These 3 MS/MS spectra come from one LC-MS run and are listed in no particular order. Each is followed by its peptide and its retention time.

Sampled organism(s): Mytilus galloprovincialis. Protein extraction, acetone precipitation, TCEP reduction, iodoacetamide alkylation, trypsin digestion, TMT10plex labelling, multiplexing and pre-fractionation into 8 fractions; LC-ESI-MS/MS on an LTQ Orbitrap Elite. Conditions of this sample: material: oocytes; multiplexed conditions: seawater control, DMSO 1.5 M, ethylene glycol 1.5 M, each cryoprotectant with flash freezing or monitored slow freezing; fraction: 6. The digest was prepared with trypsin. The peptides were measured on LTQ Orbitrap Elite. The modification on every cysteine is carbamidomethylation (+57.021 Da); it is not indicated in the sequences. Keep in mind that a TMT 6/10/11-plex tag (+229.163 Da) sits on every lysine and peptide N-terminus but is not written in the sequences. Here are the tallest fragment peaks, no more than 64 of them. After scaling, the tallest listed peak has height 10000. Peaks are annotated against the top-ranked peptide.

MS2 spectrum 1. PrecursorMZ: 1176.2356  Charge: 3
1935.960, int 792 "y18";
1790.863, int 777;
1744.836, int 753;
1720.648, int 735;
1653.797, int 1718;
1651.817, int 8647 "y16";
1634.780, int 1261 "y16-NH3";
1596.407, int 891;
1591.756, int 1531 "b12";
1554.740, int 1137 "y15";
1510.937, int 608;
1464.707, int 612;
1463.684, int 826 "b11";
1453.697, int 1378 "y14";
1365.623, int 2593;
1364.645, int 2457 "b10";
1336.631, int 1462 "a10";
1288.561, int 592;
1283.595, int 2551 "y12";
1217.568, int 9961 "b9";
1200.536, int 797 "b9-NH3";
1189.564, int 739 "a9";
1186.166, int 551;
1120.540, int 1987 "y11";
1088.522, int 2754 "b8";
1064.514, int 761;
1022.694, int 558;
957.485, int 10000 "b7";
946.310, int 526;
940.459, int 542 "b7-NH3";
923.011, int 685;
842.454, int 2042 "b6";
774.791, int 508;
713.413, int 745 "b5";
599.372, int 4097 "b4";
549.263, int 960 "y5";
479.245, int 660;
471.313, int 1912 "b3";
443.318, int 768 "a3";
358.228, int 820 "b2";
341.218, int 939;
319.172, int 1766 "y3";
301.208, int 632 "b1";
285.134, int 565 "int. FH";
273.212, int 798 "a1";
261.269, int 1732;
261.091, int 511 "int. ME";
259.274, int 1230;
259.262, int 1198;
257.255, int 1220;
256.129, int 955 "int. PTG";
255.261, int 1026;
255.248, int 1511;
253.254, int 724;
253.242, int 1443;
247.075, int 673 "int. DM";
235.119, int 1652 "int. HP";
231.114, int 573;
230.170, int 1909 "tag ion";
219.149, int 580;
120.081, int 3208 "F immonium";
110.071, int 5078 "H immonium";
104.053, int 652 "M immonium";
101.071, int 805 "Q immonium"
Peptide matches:
  AGLQNEDMEFVQFHPTGIYGAGCLITEGSR - 0.99
Eluted at 158.8 min

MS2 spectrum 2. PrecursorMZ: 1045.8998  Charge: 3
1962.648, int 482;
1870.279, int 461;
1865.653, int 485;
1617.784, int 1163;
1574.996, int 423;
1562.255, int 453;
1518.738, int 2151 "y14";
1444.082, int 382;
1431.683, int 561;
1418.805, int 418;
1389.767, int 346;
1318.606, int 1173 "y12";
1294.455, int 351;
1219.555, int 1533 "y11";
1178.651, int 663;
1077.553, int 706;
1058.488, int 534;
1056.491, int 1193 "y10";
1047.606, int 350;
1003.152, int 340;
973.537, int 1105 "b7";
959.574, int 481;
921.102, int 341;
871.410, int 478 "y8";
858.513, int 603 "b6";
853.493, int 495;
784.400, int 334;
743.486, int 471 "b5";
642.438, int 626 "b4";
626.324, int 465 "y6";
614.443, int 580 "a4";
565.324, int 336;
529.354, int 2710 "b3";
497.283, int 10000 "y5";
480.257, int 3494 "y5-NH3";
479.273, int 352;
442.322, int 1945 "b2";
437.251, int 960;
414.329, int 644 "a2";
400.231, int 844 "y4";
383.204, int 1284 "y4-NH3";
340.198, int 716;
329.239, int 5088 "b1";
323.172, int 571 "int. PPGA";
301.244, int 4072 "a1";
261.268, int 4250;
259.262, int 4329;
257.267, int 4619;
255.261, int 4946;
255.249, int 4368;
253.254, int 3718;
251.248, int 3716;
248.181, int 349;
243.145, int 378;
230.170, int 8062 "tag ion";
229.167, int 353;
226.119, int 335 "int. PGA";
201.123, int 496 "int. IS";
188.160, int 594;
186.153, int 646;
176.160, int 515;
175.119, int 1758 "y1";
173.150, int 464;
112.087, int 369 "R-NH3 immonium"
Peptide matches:
  VISLTDDTSKVSLVYGQMNEPPGAR - 0.99
Eluted at 148.1 min

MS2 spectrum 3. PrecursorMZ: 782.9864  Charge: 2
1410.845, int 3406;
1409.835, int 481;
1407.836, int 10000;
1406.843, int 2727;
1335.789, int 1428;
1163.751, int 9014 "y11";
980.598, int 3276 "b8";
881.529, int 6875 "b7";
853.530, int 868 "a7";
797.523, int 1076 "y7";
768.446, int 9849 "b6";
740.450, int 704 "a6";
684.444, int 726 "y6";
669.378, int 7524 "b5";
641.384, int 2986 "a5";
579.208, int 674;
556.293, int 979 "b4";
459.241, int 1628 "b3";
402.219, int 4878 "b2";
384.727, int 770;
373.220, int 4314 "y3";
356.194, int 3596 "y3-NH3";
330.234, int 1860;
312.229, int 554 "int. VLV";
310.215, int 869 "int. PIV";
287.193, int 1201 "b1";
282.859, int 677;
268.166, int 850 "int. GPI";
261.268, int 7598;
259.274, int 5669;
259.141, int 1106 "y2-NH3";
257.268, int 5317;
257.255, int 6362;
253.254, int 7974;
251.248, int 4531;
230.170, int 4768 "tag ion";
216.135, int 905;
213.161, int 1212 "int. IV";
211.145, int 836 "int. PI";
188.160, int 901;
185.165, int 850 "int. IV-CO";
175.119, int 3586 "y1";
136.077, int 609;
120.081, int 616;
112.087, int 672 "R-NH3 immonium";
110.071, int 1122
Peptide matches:
  GDGPIVLVLVPTR - 0.99
Eluted at 154.1 min